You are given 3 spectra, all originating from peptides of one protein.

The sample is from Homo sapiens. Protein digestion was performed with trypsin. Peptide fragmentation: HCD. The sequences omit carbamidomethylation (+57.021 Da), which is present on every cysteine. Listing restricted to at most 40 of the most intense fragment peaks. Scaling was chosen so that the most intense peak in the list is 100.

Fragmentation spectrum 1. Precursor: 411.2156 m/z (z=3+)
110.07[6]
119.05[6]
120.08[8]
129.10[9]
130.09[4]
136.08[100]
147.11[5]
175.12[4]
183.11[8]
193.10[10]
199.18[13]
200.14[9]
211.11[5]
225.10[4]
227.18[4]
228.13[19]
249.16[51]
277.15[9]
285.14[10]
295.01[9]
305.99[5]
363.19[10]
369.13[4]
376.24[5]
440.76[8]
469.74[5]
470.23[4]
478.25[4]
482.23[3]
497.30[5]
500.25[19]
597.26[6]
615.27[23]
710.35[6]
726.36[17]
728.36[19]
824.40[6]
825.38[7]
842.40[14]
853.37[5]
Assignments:
y1 147.11
y3 363.19
y4 500.25
y5 615.27
y6 728.36
y7 842.40
y8 2+ 478.25
b2 277.15
y1-H2O 129.10
y1-NH3 130.09
y4-H2O 482.23
y5-H2O 597.26
y6-H2O 710.35
y7-H2O 824.40
y7-NH3 825.38
b8-H2O 2+ 469.74
b8-NH3 2+ 470.23
a2 249.16
internal-LL-CO 199.18
internal-LN-CO 200.14
internal-HS 225.10
internal-LL 227.18
internal-LN 228.13
H immonium 110.07
Y immonium 136.08
Suggested sequence: YLLNLN[Deamidated]HSEK - 99%

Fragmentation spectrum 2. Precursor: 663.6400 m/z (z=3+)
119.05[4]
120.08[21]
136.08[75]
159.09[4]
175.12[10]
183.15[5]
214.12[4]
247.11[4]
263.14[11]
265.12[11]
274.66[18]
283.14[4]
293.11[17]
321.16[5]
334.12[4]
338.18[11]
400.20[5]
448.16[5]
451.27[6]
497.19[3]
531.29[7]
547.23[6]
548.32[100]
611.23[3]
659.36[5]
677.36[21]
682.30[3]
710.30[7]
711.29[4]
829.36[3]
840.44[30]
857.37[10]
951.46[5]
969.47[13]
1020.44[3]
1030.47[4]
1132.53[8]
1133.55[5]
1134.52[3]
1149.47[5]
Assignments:
y1 175.12
y2 338.18
y3 451.27
y4 548.32
y4 2+ 274.66
y5 677.36
y6 840.44
y7 969.47
y8 1132.53
b2 214.12
b3 400.20
b4 547.23
b5 710.30
b6 857.37
b7 1020.44
b8 1149.47
y2-NH3 321.16
y4-NH3 531.29
y5-H2O 659.36
y7-H2O 951.46
a5 682.30
internal-YE-CO 265.12
internal-YE 293.11
internal-WM[Oxidation] 334.12
internal-NWM[Oxidation] 448.16
internal-WM[Oxidation]Y 497.19
internal-NWM[Oxidation]Y 611.23
F immonium 120.08
Y immonium 136.08
W immonium 159.09
Suggested sequence: VNWM[Oxidation]YFYEYEPIYR - 99%

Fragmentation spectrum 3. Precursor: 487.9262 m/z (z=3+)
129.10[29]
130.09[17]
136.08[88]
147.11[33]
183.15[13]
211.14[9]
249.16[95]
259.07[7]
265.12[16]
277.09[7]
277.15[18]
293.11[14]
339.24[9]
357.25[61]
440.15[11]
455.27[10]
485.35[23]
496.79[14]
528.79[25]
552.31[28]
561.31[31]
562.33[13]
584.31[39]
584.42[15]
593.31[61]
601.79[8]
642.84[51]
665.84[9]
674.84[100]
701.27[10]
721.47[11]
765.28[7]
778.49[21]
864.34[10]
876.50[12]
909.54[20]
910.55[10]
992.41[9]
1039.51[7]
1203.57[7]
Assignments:
y1 147.11
y3 357.25
y4 485.35
y5 584.42
y6 721.47
y7 778.49
y8 909.54
y8 2+ 455.27
y9 2+ 528.79
y10 2+ 593.31
y11 2+ 674.84
b2 277.15
b10 2+ 601.79
y1-H2O 129.10
y1-NH3 130.09
y3-H2O 339.24
y9-CH4SO 2+ 496.79
y10-CH4SO 2+ 561.31
y10-H2O 2+ 584.31
y11-CH4SO 2+ 642.84
y11-H2O 2+ 665.84
a2 249.16
internal-PI-CO 183.15
internal-PI 211.14
internal-EM[Oxidation]-H2O 259.07
internal-YE-CO 265.12
internal-EM[Oxidation] 277.09
internal-YE 293.11
internal-YEM[Oxidation] 440.15
Y immonium 136.08
Suggested sequence: IYEM[Oxidation]MGHVKPIK - 99%

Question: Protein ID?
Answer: UDP-GalNAc:beta-1,3-N-acetylgalactosaminyltransferase 1 (B3GALNT1, O75752).

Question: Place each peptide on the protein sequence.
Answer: VNWMYFYEYEPIYR (47-60), YLLNLNHSEK (193-202), IYEMMGHVKPIK (253-264).

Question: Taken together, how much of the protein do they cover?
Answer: Of the 331 residues in the protein, the peptides cover 36, or 11%.